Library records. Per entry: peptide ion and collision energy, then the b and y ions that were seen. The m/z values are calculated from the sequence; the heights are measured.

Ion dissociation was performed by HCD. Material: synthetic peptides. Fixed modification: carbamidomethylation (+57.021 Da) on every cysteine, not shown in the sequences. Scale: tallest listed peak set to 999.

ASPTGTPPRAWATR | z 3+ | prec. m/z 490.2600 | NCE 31
159.076 80 b(2)
175.119 40 y(1)
357.177 30 b(4)
429.241 10 y(7) 2+
477.767 220 y(8) 2+
528.291 50 y(9) 2+
556.802 689 y(10) 2+
604.320 20 y(5)
607.325 999 y(11) 2+
655.852 529 y(12) 2+
699.368 10 y(13) 2+

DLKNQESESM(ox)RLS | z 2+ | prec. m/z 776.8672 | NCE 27
229.118 60 b(2)
357.213 150 b(3)
375.235 90 y(3)
471.256 230 b(4)
522.270 50 y(4)
598.764 20 y(10) 2+
599.315 140 b(5)
609.302 220 y(5)
662.812 999 y(11) 2+
667.804 180 b(11) 2+
719.354 879 y(12) 2+
724.346 539 b(12) 2+
728.357 170 b(6)
738.345 120 y(6)
815.389 20 b(7)
825.377 390 y(7)
944.432 60 b(8)
954.420 330 y(8)
1031.464 10 b(9)
1082.478 220 y(9)
1178.499 20 b(10)
1196.521 490 y(10)
1324.616 20 y(11)

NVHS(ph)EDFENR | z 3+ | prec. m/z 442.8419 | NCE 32
175.119 270 y(1)
283.140 60 y(4) 2+
289.162 949 y(2)
351.178 80 b(3)
381.626 20 b(6) 2+
418.204 999 y(3)
518.176 10 b(4)
557.203 60 y(8) 2+
565.273 460 y(4)
606.738 10 y(9) 2+
680.300 80 y(5)
762.245 140 b(6)
809.342 30 y(6)
976.341 20 y(7)

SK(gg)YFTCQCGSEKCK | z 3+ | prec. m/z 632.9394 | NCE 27
147.113 20 y(1)
307.143 50 y(2)
330.177 130 b(2)
354.671 10 y(6) 2+
371.182 10 b(5) 2+
434.686 30 y(7) 2+
435.238 30 y(3)
493.241 80 b(3)
498.716 10 y(8) 2+
564.281 20 y(4)
578.731 80 y(9) 2+
629.255 210 y(10) 2+
640.309 40 b(4)
651.313 30 y(5)
702.789 330 y(11) 2+
708.334 120 y(6)
741.357 40 b(5)
784.321 999 y(12) 2+
868.365 120 y(7)
901.387 20 b(6)
905.389 20 y(13) 2+
996.424 30 y(8)
1029.446 20 b(7)
1156.454 30 y(9)
1257.502 30 y(10)

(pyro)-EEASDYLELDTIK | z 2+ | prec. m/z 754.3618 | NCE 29
147.113 280 y(1)
241.082 130 b(2)
260.197 120 y(2)
312.119 729 b(3)
361.245 230 y(3)
399.151 160 b(4)
476.271 320 y(4)
514.178 679 b(5)
589.356 460 y(5)
677.241 290 b(6)
718.398 999 y(6)
790.325 100 b(7)
831.482 899 y(7)
994.546 559 y(8)
1109.573 330 y(9)
1196.604 180 y(10)

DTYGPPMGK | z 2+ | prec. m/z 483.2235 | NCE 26
147.113 40 y(1)
204.134 70 y(2)
217.082 270 b(2)
265.144 90 y(5) 2+
335.175 20 y(3)
375.186 170 y(7) 2+
380.145 20 b(3)
432.228 100 y(4)
437.167 50 b(4)
529.280 589 y(5)
586.302 999 y(6)
749.365 769 y(7)

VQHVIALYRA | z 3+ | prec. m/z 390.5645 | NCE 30
183.100 10 b(3) 2+
228.134 30 b(2)
232.634 30 b(4) 2+
246.156 60 y(2)
261.655 30 y(4) 2+
289.176 10 b(5) 2+
365.193 919 b(3)
409.219 689 y(3)
464.262 370 b(4)
471.780 50 y(8) 2+
522.303 739 y(4)
577.346 90 b(5)
593.341 999 y(5)
648.383 80 b(6)
706.425 290 y(6)
805.493 190 y(7)

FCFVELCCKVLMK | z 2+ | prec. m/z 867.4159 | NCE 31
147.113 320 y(1)
278.153 250 y(2)
308.106 999 b(2)
391.237 200 y(3)
455.175 569 b(3)
490.306 170 y(4)
554.243 160 b(4)
683.286 70 b(5)
713.866 280 y(11) 2+
778.431 120 y(6)
793.882 290 y(12) 2+
794.363 240 b(12) 2+
796.370 110 b(6)
938.462 320 y(7)
1051.546 360 y(8)
1180.589 729 y(9)
1279.657 380 y(10)
1343.594 190 b(10)
1426.725 430 y(11)
1456.679 180 b(11)

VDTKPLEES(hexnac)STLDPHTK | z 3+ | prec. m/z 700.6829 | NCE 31
147.113 30 y(1)
215.103 80 b(2)
248.160 70 y(2)
316.150 90 b(3)
385.219 50 y(3)
444.245 50 b(4)
482.272 999 y(4)
541.298 10 b(5)
597.299 80 y(5)
710.383 60 y(6)
783.425 60 b(7)
809.888 50 b(13) 2+
811.431 70 y(7)
898.463 60 y(8)
912.467 70 b(8)

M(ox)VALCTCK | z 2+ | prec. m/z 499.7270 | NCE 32
147.113 80 y(1)
247.111 250 b(2)
284.615 10 y(4) 2+
307.143 240 y(2)
318.148 250 b(3)
408.191 290 y(3)
568.222 400 y(4)
681.306 380 y(5)
752.343 999 y(6)
851.411 120 y(7)

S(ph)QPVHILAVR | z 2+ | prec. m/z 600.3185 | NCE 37
175.119 509 y(1)
274.187 40 y(2)
296.064 30 b(2)
345.224 200 y(3)
354.729 699 y(6) 2+
404.264 110 y(7) 2+
452.790 340 y(8) 2+
458.309 829 y(4)
571.393 989 y(5)
708.452 999 y(6)
807.520 509 y(7)
904.573 899 y(8)